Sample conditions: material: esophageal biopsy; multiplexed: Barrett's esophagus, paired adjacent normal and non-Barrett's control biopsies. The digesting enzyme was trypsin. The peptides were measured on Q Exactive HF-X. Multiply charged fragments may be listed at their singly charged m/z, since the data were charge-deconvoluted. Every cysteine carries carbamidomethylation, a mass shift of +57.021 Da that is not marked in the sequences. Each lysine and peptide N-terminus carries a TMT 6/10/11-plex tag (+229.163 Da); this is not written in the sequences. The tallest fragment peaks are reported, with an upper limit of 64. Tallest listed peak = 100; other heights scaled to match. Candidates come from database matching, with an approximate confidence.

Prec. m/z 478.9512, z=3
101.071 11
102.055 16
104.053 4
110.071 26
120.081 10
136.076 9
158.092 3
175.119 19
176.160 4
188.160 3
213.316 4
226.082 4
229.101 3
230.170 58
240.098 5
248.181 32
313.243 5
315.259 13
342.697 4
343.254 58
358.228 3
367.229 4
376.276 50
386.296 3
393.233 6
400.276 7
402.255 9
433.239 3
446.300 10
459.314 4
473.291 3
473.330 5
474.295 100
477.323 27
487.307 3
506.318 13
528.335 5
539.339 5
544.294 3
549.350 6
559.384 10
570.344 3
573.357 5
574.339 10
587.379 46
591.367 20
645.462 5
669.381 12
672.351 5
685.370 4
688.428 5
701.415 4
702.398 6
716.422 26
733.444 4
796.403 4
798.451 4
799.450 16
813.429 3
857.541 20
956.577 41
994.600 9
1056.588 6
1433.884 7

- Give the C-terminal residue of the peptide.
  K = lysine.

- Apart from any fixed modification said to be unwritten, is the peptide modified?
  No, none to report.

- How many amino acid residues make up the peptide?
  It contains 8 residues.

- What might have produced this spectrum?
  LMIEQNTK, confident

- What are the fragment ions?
  imm(Q) = 101.071; imm(E) = 102.055; imm(M) = 104.053; intact tag = 230.170; a1 = 315.259; b1 = 343.254; y1 = 376.276; a2 = 446.300; y2-H2O = 459.314; b2 = 474.295; y2 = 477.323; a3 = 559.384; y3-H2O = 573.357; y3-NH3 = 574.339; b3 = 587.379; y3 = 591.367; a4 = 688.428; y4-H2O = 701.415; y4-NH3 = 702.398; b4 = 716.422

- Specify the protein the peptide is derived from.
  Alpha-1-antitrypsin (SERPINA1, P01009), residues 397 to 404.